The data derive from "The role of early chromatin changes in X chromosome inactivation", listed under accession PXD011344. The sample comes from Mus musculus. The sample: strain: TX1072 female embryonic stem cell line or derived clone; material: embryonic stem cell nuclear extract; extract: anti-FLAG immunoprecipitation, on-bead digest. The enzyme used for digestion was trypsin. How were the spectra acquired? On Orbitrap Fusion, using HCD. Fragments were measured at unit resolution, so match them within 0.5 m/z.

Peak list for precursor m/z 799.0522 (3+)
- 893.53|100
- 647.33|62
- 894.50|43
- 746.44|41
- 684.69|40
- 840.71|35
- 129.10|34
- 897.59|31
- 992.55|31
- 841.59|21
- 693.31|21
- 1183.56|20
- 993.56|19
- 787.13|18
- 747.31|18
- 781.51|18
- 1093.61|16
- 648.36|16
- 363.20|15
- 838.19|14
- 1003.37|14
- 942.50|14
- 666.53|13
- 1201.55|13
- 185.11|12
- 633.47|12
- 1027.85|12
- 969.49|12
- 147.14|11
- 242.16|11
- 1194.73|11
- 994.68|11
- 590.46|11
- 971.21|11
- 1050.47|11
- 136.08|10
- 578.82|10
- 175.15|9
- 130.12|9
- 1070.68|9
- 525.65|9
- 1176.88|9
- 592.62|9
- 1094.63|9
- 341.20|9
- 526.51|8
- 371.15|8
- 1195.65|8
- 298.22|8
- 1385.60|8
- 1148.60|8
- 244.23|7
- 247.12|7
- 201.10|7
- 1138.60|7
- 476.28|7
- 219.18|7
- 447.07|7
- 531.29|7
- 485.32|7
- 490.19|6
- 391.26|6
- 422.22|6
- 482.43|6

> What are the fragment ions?
147.14 y1 | 363.20 y3 | 476.28 y4 | 590.46 y5 | 647.33 y6 | 746.44 y7 | 893.53 y8 | 992.55 y9 | 1093.61 y10 | 1194.73 y11 | 242.16 b2 | 371.15 b3 | 485.32 b4 | 422.22 b7++ | 1003.37 b9 | 1201.55 b11 | 129.10 y1-H2O | 1183.56 b11-H2O | 1385.60 b13-H2O | 693.31 b13-H2O++ | 747.31 y7 M+1 | 894.50 y8 M+1 | 993.56 y9 M+1 | 1094.63 y10 M+1 | 1195.65 y11 M+1

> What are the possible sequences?
LKENDENCGPTTTVFVGNISEK - almost certain